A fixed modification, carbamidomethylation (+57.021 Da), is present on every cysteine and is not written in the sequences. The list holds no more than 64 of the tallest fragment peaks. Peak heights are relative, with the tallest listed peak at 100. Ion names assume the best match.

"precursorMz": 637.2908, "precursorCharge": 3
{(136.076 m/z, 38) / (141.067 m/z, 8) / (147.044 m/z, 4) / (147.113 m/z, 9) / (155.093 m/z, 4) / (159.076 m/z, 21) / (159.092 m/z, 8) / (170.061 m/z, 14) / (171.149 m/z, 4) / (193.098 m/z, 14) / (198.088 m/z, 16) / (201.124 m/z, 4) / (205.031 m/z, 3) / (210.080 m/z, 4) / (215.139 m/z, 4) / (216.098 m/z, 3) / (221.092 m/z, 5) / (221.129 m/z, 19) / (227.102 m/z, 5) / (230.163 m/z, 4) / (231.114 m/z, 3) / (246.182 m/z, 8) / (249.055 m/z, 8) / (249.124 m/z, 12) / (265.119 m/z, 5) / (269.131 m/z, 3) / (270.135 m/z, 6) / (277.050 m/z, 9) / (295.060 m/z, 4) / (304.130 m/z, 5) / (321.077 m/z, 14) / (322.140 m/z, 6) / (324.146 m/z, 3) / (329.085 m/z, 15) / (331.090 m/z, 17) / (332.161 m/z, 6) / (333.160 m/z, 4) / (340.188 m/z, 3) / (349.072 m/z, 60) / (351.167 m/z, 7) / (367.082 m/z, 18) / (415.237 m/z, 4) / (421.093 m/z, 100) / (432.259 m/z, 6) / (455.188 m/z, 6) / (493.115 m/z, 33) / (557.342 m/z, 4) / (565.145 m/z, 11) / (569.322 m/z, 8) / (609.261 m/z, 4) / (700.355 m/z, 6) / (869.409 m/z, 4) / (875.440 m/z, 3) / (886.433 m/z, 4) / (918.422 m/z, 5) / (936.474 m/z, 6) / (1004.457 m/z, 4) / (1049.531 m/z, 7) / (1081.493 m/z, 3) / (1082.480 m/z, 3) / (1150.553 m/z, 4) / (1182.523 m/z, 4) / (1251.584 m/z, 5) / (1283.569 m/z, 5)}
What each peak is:
- 147.113: y1 +K
- 246.182: y2 +V
- 432.259: y3 +W
- 569.322: y4 +H
- 700.355: y5 +M
- 918.422: y6 +W(+31.99)
- 1081.493: y7 +Y
- 1182.523: y8 +T
- 1283.569: y9 +T
- 159.076: b2 +AS
- 216.098: b3 +G
- 415.237: y3-17
- 141.067: b2-18
- 198.088: b3-18
- 609.261: b6-18
- 304.130: internal GYT-18
- 322.140: internal GYT
- 455.188: internal MHW
- 136.076: immonium Y
- 159.092: immonium W
Ranked matches:
* ASGYTFTTYW(+31.99)MHWVK - 75%
* something unlisted - 25%

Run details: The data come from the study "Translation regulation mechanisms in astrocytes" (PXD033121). Derived from Mus musculus. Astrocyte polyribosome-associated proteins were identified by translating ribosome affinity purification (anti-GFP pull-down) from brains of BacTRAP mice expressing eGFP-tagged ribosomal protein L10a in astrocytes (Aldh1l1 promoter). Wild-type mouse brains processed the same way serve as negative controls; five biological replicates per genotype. The protease here was trypsin. Mass spectrometer: Q Exactive HF. Fragmentation method: HCD.